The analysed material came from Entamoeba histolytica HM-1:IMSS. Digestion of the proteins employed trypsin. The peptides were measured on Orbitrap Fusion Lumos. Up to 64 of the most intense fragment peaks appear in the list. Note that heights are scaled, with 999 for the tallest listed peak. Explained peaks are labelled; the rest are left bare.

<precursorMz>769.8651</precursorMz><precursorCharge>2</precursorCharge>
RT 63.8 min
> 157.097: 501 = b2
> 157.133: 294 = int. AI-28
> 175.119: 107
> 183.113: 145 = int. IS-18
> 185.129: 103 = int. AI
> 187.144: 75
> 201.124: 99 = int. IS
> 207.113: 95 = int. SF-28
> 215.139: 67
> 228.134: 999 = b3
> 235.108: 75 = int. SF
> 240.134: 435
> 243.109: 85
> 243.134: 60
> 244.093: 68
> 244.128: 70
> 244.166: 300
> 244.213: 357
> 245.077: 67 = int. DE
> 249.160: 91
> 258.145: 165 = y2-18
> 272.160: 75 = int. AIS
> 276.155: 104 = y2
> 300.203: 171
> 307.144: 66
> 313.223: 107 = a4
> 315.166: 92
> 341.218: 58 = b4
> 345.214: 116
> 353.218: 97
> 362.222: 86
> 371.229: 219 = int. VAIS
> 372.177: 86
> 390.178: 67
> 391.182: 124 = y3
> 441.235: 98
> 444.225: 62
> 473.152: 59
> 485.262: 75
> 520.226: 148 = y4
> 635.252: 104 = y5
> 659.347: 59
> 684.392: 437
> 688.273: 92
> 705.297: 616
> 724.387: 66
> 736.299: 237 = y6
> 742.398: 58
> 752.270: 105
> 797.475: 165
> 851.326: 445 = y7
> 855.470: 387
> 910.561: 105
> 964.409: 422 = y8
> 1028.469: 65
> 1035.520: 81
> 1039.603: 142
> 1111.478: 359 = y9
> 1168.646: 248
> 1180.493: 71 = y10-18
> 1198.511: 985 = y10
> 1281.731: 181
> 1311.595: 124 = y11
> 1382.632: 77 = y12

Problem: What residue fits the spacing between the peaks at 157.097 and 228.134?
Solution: Spacing 71.037 -> alanine (A), residue mass 71.037.

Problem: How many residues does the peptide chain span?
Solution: It contains 14 residues.

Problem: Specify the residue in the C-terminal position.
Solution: The residue is lysine (K).

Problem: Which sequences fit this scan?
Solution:
- GVAISFIDTDEDEK 0.99

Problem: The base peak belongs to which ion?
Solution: m/z 228.134 = b3; the first 3 residues (GVA), charge 1+.